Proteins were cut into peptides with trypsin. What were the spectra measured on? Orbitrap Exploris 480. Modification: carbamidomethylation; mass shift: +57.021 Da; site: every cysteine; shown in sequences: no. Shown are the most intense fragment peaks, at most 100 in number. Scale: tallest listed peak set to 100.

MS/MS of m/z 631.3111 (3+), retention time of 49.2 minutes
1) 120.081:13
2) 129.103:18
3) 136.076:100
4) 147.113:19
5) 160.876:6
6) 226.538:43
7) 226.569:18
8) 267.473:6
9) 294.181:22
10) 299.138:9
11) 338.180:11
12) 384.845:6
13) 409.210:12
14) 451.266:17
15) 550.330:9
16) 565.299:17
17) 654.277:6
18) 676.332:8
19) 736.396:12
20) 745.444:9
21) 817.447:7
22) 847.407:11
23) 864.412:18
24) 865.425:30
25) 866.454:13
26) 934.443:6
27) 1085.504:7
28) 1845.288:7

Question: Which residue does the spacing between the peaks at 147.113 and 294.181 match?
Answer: The observed gap, 147.068, agrees with the residue mass of phenylalanine (F), 147.068.

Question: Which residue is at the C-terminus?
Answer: K, lysine.

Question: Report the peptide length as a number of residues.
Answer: 17 residues.

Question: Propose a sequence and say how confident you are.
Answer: LSHLVDAEYGNQGVDFK - very high

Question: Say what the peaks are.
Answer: y1 = 147.113; y2 = 294.181; y3 = 409.210; y5 = 565.299; y8 = 864.412; b3 = 338.180; b4 = 451.266; b5 = 550.330; b7 = 736.396; b8 = 865.425; y1-18 = 129.103; y6-17 = 676.332; y8-17 = 847.407; immonium F = 120.081; immonium Y = 136.076

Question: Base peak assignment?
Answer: m/z 136.076 is identified as immonium Y, representing the immonium ion of tyrosine.